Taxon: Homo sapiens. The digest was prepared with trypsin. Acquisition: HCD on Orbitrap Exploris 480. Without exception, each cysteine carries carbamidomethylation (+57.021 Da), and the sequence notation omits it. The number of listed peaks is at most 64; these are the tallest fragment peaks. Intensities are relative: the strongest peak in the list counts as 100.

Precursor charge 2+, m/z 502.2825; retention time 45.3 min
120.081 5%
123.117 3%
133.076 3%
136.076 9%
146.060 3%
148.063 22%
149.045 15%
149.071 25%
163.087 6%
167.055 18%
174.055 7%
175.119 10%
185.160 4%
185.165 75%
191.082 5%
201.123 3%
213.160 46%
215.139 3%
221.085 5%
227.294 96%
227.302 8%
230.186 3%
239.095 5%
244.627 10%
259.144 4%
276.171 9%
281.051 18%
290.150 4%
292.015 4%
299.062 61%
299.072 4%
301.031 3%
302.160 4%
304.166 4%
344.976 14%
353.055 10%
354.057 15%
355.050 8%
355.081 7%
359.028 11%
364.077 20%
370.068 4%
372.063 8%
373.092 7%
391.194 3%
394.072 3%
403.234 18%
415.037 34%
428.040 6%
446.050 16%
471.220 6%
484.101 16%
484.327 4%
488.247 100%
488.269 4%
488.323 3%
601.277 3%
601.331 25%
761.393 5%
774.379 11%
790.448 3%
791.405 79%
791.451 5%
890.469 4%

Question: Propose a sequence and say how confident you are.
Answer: LVW(+3.99)IPSER (confidence 0.90)

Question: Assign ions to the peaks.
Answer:
175.119  y(1)
185.165  a(2)
213.160  b(2)
244.627  y(4)^2
276.171  internal W(+3.99)I-28
290.150  internal VW(+3.99)
304.166  internal W(+3.99)I
391.194  y(3)
403.234  b(3)
471.220  y(4)-17
488.247  y(4)
601.331  y(5)
774.379  y(6)-17
791.405  y(6)
890.469  y(7)

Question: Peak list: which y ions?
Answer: y1, y3, y4, y5, y6 and y7.

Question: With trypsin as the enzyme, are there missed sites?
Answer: It has none.